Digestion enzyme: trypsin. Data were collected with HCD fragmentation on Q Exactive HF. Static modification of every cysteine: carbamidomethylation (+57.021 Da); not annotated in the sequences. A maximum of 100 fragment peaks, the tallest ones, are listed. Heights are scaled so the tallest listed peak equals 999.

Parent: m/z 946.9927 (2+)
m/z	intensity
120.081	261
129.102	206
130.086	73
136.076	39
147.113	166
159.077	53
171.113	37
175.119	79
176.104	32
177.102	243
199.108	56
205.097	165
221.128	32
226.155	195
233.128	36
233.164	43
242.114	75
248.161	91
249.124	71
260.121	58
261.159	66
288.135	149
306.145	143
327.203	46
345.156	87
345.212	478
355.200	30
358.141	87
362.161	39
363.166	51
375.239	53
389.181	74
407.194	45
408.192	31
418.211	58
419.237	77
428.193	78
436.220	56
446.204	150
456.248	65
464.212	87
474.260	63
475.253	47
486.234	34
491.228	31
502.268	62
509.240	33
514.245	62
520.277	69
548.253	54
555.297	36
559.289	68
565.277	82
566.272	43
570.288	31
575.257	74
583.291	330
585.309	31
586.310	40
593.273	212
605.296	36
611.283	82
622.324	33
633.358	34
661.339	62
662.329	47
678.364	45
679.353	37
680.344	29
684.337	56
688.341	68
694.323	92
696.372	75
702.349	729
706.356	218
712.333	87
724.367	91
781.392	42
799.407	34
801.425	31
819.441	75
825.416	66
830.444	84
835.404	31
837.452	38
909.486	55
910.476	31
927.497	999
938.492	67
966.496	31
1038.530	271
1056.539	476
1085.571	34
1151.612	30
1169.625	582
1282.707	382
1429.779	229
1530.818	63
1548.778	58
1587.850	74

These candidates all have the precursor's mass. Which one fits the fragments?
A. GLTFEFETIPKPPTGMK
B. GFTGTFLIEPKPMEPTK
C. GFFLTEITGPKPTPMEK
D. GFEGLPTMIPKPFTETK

The peptide is GFTGTFLIEPKPMEPTK (B).

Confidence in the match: firm, 99%
Assignments: {"y8": 927.497, "y6": 702.349, "y10": 1169.625, "y3": 345.212, "y9": 1056.539, "y11": 1282.707, "a6": 583.291, "y9-18": 1038.530, "imm. F": 120.081, "a2": 177.102, "y12": 1429.779, "b7-18": 706.356, "b6-18": 593.273, "y1-18": 129.102, "internal-PK": 226.155, "y1": 147.113, "b2": 205.097, "b5-18": 446.204, "b3-18": 288.135, "b3": 306.145, "y2": 248.161, "b7": 724.367, "b4-18": 345.156, "internal-PME": 358.141, "b5": 464.212, "y7": 830.444, "b6": 611.283, "a7": 696.372, "b8-18": 819.441, "y14": 1587.850, "y1-17": 130.086, "internal-FT": 249.124, "a9": 938.492, "internal-FL": 261.159, "y4-18": 456.248, "y4": 474.260, "y13": 1530.818, "b14": 1548.778, "internal-PT": 199.108, "y6-18": 684.337, "a5": 436.220, "y8-18": 909.486, "internal-TG": 159.077, "b4": 363.166, "y3-18": 327.203, "internal-FTGT": 407.194, "internal-FL-28": 233.164, "b8": 837.452, "internal-PT-28": 171.113, "y5": 605.296, "internal-KPME": 486.234, "internal-FT-28": 221.128, "b9": 966.496, "y8-17": 910.476, "internal-EPK": 355.200, "y10-18": 1151.612, "internal-PKPMEP": 680.344}